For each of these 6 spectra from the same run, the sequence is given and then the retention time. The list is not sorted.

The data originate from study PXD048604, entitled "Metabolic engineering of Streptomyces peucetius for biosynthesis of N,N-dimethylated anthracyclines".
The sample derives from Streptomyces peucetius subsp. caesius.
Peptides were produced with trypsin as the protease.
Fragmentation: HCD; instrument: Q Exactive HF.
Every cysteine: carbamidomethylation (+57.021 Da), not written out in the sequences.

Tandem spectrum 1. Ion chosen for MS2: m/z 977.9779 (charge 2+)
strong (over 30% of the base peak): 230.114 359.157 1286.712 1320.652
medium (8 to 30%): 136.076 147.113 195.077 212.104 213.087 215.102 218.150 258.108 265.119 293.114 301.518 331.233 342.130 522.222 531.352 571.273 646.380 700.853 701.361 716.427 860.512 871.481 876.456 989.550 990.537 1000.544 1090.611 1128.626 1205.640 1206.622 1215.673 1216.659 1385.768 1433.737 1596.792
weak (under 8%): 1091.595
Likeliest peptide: TQEYLDDTETLDSILAK
Probability correct: 0.99
Labelled peaks:
136.076: immonium Y
147.113: y1
212.104: b2-H2O
213.087: b2-NH3
218.150: y2
230.114: b2
258.108: int. QE
265.119: int. EY-CO
293.114: int. EY
331.233: y3
342.130: b3-NH3
359.157: b3
522.222: b4
531.352: y5
646.380: y6
860.512: y8
989.550: y9
1090.611: y10
1205.640: y11
1320.652: y12
1433.737: y13
1596.792: y14
Apparently also in the isolation window: DVLGDAVASKELAEAAGLAR (2+, m/z 978.53): b2 215.102, b6 571.273, y10 1000.544, y12 1215.673, y13 1286.712, y14 1385.768
Retention time: 57.5 min

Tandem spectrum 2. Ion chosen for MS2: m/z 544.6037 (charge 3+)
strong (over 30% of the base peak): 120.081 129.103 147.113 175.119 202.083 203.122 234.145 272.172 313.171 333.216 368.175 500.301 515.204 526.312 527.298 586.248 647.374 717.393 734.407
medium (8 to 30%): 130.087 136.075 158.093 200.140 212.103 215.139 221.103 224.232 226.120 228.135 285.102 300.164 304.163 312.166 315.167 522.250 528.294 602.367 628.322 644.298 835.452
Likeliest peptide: MVHM(ox)APNTSSNIVSK
Probability correct: 0.95
Labelled peaks:
129.103: y1-H2O
130.087: y1-NH3
147.113: y1
203.122: a2
215.139: y4-NH3^2
234.145: y2
315.167: int. SNI
333.216: y3
368.175: b3
522.250: b5-CH4SO
586.248: b5
647.374: y6
734.407: y7
835.452: y8
Retention time: 22.9 min

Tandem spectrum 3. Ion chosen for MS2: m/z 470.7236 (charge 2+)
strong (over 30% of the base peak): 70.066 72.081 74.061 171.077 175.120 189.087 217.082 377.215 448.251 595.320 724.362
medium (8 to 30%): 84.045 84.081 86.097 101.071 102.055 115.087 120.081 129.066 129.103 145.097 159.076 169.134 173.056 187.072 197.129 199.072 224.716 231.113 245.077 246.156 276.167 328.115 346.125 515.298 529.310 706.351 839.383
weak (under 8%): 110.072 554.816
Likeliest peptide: TDEFATTR
Probability correct: 0.99
Labelled peaks:
74.061: a1
84.045: immonium E-H2O
102.055: immonium E
120.081: immonium F
175.120: y1
189.087: a2
199.072: b2-H2O
217.082: b2
245.077: int. DE
276.167: y2
328.115: b3-H2O
346.125: b3
377.215: y3
448.251: y4
595.320: y5
706.351: y6-H2O
724.362: y6
839.383: y7
Retention time: 22.0 min

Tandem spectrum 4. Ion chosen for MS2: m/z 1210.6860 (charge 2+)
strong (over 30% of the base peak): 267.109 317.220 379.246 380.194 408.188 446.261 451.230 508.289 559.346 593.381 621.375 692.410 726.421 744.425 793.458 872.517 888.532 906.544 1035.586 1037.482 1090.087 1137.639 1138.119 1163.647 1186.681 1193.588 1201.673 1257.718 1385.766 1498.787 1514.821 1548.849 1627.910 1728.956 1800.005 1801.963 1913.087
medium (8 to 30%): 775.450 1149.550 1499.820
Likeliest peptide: KIHEIATIEQANSIKGQLEAVK
Probability correct: 0.99
Labelled peaks:
267.109: int. HE
317.220: y3
379.246: b3
380.194: int. IHE
446.261: y4
451.230: int. HEIA
508.289: b4
559.346: y5
593.381: a5
621.375: b5
692.410: b6
726.421: y7-H2O
744.425: y7
775.450: b7-H2O
793.458: b7
872.517: y8
888.532: b8-H2O
906.544: b8
1035.586: b9
1090.087: y20^2
1137.639: b21^2
1138.119: y21-NH3^2
1163.647: b10
1186.681: y11
1201.673: precursor-H2O^2
1257.718: y12
1385.766: y13
1514.821: y14
1548.849: b14
1627.910: y15
1728.956: y16
1800.005: y17
1913.087: y18
Retention time: 40.7 min

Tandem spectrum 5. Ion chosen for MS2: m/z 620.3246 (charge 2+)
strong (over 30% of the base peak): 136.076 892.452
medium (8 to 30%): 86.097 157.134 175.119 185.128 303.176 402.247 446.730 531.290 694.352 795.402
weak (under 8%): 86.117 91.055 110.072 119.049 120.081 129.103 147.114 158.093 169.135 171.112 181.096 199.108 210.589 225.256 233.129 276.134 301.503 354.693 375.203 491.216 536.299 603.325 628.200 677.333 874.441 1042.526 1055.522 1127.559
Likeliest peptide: LAYPTYEVGAR
Probability correct: 0.99
Labelled peaks:
86.097: immonium L/I
136.076: immonium Y
157.134: a2
158.093: y1-NH3
171.112: int. PT-CO
175.119: y1
181.096: int. PT-H2O
185.128: b2
199.108: int. PT
303.176: y3
402.247: y4
446.730: y8^2
491.216: int. PTYE
531.290: y5
694.352: y6
795.402: y7
874.441: y8-H2O
892.452: y8
1055.522: y9
Retention time: 37.7 min

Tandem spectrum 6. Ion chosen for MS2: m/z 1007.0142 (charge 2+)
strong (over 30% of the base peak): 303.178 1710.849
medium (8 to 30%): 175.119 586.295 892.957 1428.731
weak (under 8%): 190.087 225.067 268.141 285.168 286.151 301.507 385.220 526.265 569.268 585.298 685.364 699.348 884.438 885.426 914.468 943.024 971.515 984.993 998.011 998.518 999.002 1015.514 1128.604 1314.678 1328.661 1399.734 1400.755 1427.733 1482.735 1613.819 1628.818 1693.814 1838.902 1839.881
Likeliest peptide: LDRAENWITTQVPADQR
Probability correct: 0.99
Labelled peaks:
175.119: y1
285.168: y2-H2O
286.151: y2-NH3
303.178: y2
385.220: b3
569.268: y5-NH3
585.298: b5
586.295: y5
685.364: y6
699.348: b6
884.438: y15-NH3^2
885.426: b7
892.957: y15^2
914.468: y8
998.011: precursor-H2O^2
998.518: b8
1015.514: y9
1128.604: y10
1314.678: y11
1328.661: b11
1399.734: a12
1427.733: b12
1428.731: y12
1628.818: y14
1693.814: b15-NH3
1710.849: b15
1838.902: b16
Retention time: 40.1 min